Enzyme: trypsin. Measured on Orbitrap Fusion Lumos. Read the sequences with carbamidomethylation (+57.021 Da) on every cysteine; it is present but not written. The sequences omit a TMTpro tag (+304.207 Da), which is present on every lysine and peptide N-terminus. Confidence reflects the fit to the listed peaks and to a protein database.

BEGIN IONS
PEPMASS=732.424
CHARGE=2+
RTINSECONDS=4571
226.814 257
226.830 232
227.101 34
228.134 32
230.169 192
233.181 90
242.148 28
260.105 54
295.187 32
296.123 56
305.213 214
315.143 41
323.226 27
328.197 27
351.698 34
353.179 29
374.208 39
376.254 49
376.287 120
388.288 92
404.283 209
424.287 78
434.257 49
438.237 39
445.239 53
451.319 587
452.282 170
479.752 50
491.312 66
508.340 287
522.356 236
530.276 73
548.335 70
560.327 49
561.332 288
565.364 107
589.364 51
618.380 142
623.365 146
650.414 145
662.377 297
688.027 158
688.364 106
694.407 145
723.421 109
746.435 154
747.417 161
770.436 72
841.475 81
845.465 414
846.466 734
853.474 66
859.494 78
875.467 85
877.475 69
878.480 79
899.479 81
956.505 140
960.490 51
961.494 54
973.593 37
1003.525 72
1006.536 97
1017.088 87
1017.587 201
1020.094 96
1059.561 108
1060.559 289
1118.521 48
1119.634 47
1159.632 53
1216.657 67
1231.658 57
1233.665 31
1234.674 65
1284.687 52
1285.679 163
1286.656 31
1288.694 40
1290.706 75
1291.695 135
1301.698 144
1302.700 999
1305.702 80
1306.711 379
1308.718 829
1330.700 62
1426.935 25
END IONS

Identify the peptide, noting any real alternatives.
FIEFN[Deamidated]GK, probability 99%

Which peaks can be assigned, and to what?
[(451.319, "y1 +K"), (508.340, "y2 +G"), (623.365, "y3 +N[Deamidated]"), (770.436, "y4 +F"), (899.479, "y5 +E"), (452.282, "b1 +F"), (565.364, "b2 +I"), (694.407, "b3 +E"), (841.475, "b4 +F"), (956.505, "b5 +N[Deamidated]"), (491.312, "y2-NH3"), (424.287, "a1"), (723.421, "parent-H2O++"), (305.213, "intact tag")]

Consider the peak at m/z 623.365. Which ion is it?
m/z 623.365 is y3: the last 3 residues (NGK), charge 1+.

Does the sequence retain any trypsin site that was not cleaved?
The peptide contains none.

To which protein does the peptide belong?
Uncharacterized protein (Bd3557, Q6MHI5), residues 37 to 43.

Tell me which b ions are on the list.
b1, b2, b3, b4 and b5.